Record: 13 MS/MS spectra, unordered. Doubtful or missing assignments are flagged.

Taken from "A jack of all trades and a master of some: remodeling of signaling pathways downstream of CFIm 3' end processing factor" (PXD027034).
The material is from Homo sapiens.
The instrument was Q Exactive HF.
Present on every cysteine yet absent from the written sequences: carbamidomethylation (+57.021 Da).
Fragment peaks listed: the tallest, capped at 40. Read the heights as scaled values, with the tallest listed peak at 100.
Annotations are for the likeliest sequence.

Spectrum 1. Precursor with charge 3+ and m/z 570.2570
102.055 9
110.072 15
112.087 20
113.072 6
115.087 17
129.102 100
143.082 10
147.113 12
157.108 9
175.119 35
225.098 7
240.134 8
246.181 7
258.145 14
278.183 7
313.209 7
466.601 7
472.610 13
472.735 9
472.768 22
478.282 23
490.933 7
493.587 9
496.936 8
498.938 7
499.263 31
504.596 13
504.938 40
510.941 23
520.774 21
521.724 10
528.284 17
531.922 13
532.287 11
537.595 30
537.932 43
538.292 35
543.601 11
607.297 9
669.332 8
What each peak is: none made
Sequences that fit: no peptide assigned

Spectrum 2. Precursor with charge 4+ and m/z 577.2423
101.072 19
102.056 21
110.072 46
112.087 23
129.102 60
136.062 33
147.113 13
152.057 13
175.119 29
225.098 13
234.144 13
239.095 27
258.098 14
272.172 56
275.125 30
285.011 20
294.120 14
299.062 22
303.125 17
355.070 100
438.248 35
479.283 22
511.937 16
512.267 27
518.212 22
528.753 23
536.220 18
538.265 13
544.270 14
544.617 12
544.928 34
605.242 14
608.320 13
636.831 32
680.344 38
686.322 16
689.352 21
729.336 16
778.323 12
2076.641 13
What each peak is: none made
Sequences that fit: unassigned

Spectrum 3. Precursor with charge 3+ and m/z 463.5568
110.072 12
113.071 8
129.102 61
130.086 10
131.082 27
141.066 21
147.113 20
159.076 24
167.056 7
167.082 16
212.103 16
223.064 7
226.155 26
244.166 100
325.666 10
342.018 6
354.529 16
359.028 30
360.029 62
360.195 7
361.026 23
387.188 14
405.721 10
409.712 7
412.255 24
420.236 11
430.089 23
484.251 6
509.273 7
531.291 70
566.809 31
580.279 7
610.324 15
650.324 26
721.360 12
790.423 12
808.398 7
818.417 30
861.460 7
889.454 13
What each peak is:
m/z 244.166: y2
m/z 531.291: y10-H3PO4++
m/z 129.102: y1-H2O
m/z 566.809: y11-H3PO4++
m/z 131.082: a2
m/z 226.155: y2-H2O
m/z 412.255: y4
m/z 159.076: b2
m/z 141.066: b2-H2O
m/z 147.113: y1
m/z 212.103: b3-H2O
m/z 610.324: y12-H3PO4++
m/z 387.188: y10+++
m/z 130.086: y1-NH3
m/z 580.279: y10++
m/z 484.251: int PERT
Sequences that fit:
1) ASAPERTPS(ph)PAPK - 65%
2) ASAPERT(ph)PSPAPK - 35%

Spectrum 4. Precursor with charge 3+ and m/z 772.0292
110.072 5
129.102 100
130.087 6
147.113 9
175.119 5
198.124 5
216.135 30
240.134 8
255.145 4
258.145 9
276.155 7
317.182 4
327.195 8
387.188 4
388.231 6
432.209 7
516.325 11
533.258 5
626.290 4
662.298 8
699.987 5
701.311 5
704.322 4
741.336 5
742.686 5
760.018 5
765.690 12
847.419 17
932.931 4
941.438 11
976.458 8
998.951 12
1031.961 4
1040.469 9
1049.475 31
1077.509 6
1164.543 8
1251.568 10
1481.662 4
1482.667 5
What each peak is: none made
Sequences that fit: none found

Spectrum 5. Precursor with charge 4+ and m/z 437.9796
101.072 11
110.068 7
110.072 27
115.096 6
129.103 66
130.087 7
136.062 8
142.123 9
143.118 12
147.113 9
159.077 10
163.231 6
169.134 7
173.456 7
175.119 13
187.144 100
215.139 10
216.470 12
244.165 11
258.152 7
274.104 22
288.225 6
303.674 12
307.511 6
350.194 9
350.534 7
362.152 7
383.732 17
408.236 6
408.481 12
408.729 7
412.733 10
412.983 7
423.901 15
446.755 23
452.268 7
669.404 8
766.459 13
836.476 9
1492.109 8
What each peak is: none made
Sequences that fit: not identified

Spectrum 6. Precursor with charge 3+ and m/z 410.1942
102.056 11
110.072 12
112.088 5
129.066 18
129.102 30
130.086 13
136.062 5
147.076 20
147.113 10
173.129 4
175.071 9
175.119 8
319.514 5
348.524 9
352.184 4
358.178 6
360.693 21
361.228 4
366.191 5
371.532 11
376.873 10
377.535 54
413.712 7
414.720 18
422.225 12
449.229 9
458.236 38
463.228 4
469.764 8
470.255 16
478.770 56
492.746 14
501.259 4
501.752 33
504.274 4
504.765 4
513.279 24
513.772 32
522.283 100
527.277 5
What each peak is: none made
Sequences that fit: no peptide assigned

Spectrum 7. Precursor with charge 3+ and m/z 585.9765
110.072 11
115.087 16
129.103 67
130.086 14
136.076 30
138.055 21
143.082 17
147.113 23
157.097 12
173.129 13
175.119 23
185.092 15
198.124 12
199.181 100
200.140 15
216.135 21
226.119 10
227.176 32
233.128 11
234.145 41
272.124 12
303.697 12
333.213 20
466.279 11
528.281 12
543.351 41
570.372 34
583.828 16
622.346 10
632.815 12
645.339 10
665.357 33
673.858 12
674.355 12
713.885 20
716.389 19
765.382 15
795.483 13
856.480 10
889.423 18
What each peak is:
m/z 199.181: a2
m/z 129.103: y1-H2O
m/z 234.145: y2
m/z 543.351: y5
m/z 227.176: b2
m/z 147.113: y1
m/z 216.135: y2-H2O
m/z 333.213: y3
m/z 716.389: y14-H3PO4++
m/z 765.382: y14++
m/z 130.086: y1-NH3
m/z 622.346: y12-H3PO4++
m/z 856.480: y8-H3PO4
Sequences that fit:
1) IISTTASKTET(ph)PIVSK - 60%
2) IISTTASKT(ph)ETPIVSK - 25%
3) IISTTAS(ph)KTETPIVSK - 5%
4) IISTT(ph)ASKTETPIVSK - 5%

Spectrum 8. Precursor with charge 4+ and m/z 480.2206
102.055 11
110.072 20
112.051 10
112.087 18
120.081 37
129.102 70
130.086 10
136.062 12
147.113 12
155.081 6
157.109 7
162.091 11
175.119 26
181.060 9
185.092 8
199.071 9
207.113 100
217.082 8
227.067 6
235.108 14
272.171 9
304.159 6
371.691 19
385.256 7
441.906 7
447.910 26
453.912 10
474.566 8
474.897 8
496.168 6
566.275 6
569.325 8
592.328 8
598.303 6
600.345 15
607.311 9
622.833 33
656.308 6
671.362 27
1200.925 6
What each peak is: none made
Sequences that fit: unassigned

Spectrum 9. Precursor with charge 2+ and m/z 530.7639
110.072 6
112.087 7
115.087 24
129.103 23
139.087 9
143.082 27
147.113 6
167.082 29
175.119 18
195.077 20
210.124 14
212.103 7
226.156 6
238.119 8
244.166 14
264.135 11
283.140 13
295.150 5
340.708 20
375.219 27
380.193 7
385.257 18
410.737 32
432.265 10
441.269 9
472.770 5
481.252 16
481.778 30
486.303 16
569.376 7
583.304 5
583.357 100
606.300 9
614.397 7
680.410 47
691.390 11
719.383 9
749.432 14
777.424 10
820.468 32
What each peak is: none made
Sequences that fit: no confident match

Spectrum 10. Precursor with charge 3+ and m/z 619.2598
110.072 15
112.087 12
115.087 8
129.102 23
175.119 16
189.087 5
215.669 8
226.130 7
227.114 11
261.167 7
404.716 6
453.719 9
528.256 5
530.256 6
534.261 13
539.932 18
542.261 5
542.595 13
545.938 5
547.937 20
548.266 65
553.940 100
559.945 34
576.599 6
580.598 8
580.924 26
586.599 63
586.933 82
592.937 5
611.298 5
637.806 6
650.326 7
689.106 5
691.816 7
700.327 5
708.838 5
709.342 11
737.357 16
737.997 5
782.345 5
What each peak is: none made
Sequences that fit: unknown

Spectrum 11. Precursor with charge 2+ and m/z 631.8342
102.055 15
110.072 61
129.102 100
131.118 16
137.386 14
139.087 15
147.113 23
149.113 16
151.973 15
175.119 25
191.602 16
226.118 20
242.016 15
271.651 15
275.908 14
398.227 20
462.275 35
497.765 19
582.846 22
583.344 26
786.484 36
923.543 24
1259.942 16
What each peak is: none made
Sequences that fit: unknown

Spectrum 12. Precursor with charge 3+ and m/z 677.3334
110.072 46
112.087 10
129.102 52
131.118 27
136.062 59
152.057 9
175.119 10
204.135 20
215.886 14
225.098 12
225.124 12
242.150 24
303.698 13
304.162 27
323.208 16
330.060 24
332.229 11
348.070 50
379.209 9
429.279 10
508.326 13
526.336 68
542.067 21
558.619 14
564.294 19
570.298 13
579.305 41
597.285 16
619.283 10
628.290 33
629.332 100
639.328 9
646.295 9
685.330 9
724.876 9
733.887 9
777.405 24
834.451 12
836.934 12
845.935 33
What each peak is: none made
Sequences that fit: unknown

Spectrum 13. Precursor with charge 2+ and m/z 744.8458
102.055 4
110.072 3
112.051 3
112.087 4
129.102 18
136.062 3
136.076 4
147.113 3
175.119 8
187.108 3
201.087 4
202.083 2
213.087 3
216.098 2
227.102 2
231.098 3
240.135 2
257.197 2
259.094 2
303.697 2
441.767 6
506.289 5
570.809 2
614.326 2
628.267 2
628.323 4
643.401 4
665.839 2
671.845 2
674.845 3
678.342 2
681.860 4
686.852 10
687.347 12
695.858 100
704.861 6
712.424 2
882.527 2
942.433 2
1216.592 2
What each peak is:
m/z 695.858: p-H3PO4++
m/z 175.119: y1
m/z 441.767: y8-H3PO4++
m/z 506.289: y9-H3PO4++
m/z 643.401: y5
m/z 102.055: immonium E
m/z 136.076: immonium Y
m/z 112.087: immonium R-NH3
m/z 231.098: int EE-CO
m/z 1216.592: b11-H3PO4
m/z 712.424: y6-H3PO4
m/z 570.809: y10-H3PO4++
m/z 614.326: y11-H3PO4++
m/z 882.527: y8-H3PO4
m/z 259.094: int EE
Sequences that fit:
1) YSEEGLS(ph)PSKRR - 95%
Precursor mass error: +0.1 ppm | Intensity explained: 60%